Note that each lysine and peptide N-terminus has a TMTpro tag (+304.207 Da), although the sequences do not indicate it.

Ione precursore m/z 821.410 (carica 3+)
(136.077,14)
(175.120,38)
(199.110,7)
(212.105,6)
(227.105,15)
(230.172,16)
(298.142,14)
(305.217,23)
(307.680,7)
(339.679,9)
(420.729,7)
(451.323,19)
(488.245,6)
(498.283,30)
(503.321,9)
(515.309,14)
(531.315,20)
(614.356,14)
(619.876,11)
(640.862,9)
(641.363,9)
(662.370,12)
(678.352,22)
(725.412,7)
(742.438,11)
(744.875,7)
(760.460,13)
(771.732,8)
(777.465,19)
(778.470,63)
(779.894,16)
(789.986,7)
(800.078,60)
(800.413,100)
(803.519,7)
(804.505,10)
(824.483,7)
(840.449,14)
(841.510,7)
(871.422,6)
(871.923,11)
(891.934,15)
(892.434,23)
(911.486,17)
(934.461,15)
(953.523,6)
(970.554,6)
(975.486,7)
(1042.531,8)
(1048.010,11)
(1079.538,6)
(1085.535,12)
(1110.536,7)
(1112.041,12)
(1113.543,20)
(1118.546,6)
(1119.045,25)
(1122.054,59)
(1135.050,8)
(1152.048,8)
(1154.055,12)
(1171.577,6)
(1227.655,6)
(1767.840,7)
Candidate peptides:
1. PEM(+15.99)PEAMEQEEVNIPSRR, probability 99%
Modified residues: oxidation on M3
Calculated mass: 2461.1902 Da
Matched intensity: 47%
Cleavages seen: 10 of 17
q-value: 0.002
Protein match: Isoform 2 of Methionine adenosyltransferase 2 subunit beta (Mat2b, Q99LB6-2)
Identified fragments:
175.12 → y1
298.14 → internal PEA
305.22 → whole tag
498.28 → y4-NH3
503.32 → a2
515.31 → y4
531.32 → b2
614.36 → b3-CH4SO
678.35 → b3
725.41 → y6-NH3
742.44 → y6
779.89 → y13^2
800.08 → precursor-CH4SO^3
800.41 → precursor-CH4SO^3 iso1
824.48 → y7-NH3
840.45 → b5-CH4SO
841.51 → y7
911.49 → b6-CH4SO
953.52 → y8-NH3
970.55 → y8
975.49 → b6
1042.53 → b7-CH4SO
1171.58 → b8-CH4SO
1227.66 → y10
1767.84 → y15-NH3

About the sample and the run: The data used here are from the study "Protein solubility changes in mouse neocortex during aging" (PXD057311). Species of origin: Mus musculus. Proteins were proteolysed with trypsin. Tandem mass spectra were obtained on Orbitrap Exploris 480 by means of HCD fragmentation.